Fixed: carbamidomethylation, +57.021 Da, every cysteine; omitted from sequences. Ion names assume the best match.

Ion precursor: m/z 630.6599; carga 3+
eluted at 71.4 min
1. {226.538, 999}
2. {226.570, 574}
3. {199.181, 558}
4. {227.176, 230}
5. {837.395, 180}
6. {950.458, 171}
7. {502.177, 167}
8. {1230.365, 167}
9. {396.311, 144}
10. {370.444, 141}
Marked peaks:
837.395,y7
950.458,y8
227.176,b2
199.181,a2
Peptide matches:
1. LLDDGVDVLLEM[Oxidation]SGNRK (uncertain, 60%)
2. another sequence or form (uncertain, 40%)

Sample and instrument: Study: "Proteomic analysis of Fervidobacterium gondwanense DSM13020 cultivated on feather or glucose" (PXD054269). Material from Fervidobacterium gondwanense DSM 13020 was analysed. Proteolytic enzyme: trypsin. These spectra were measured on Orbitrap Exploris 480.